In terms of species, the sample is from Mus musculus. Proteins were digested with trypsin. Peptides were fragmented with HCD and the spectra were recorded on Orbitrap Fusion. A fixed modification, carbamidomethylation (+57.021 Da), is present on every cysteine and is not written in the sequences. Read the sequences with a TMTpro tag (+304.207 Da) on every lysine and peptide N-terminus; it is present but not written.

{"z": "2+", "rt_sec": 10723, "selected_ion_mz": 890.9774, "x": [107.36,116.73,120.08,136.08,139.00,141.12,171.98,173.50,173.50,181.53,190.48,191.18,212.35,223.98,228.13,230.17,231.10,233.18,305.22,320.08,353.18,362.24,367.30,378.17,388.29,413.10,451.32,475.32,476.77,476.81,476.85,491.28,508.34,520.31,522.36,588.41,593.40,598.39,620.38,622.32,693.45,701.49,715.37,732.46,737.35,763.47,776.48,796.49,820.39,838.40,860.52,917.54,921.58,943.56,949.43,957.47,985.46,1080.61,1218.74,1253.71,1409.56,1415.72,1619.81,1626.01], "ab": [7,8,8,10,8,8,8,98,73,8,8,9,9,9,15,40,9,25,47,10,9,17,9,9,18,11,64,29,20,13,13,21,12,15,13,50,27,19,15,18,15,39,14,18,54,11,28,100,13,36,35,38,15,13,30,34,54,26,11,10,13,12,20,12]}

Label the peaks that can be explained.
  451.32 y1 +K
  598.39 y2 +F
  796.49 y4 +PT
  943.56 y5 +F
  362.24 b1 +G
  491.28 b2 +E
  622.32 b3 +M
  737.35 b4 +D
  838.40 b5 +T
  985.46 b6 +F
  820.39 b5-H2O
  957.47 a6
  120.08 Imm-F
  305.22 tag ion

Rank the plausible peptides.
#1 GEMDTFPTFK [99%]

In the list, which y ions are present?
y1, y2, y4 and y5.

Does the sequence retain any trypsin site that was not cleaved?
No missed cleavages.

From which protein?
ATP synthase peripheral stalk subunit F6, mitochondrial (Atp5pf, P97450), residues 85 to 94.